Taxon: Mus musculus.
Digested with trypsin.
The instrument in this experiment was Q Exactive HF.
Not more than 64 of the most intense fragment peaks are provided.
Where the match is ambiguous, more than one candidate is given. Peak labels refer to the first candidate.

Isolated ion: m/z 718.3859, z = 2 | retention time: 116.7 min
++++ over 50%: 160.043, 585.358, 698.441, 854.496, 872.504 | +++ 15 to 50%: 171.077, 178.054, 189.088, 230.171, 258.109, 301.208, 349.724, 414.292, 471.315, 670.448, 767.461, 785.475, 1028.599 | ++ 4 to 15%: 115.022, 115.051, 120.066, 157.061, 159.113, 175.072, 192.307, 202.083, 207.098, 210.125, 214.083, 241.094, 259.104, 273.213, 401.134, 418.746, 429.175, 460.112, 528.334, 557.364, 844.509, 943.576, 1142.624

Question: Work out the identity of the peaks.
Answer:
  120.066 y1
  207.098 y2
  301.208 b1
  414.292 b2
  471.315 b3
  528.334 b4
  585.358 b5
  698.441 b6
  785.475 b7
  872.504 b8
  1028.599 b10
  189.088 y2-H2O
  767.461 b7-H2O
  854.496 b8-H2O
  273.213 a1
  557.364 a5
  670.448 a6
  844.509 a8
  115.051 int GG
  157.061 int SS-H2O
  175.072 int SS
  202.083 int GGS
  259.104 int GGGS
  230.171 intact tag

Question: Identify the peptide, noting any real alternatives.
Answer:
1. [TMT6plex]-AIGGGLSSVGGGSST [high]